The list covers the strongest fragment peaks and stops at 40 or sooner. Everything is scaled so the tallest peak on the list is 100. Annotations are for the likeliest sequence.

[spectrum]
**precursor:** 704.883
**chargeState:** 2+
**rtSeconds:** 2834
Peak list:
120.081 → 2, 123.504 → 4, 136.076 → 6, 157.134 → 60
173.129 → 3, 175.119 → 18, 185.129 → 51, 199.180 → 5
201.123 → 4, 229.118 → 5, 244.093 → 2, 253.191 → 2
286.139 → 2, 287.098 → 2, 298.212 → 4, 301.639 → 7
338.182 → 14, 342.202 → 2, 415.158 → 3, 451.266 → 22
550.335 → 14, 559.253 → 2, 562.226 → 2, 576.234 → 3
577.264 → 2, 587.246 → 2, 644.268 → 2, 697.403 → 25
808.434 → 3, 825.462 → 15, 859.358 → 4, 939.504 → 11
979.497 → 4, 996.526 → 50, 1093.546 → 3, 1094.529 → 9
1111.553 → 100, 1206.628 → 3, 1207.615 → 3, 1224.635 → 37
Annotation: F immonium at 120.081; Y immonium at 136.076; a2 at 157.134; y1 at 175.119; b2 at 185.129; internal-ID-CO at 201.123; internal-ID at 229.118; internal-IDG at 286.139; internal-DGN at 287.098; b3 at 298.212; y2 at 338.182; internal-LID at 342.202; internal-DGNQ at 415.158; y3 at 451.266; y4 at 550.335; y5 at 697.403; y6-NH3 at 808.434; y6 at 825.462; y7 at 939.504; y8-NH3 at 979.497; y8 at 996.526; y9-H2O at 1093.546; y9-NH3 at 1094.529; y9 at 1111.553; y10-H2O at 1206.628; y10-NH3 at 1207.615; y10 at 1224.635
Proposed sequence: ALIDGNQFVLYR
Match probability: 99%
Modifications: none
Monoisotopic mass: 1407.7510 Da
Explained intensity: 92%
Taxon: Xenopus laevis

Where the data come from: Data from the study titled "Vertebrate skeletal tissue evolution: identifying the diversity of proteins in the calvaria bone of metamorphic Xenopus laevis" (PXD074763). Source organism: Xenopus laevis. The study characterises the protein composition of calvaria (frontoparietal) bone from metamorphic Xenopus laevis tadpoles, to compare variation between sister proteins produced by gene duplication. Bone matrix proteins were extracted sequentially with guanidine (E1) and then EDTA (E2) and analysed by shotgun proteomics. Peptides were generated by digestion with trypsin. Spectra were recorded on Q Exactive HF-X using HCD fragmentation.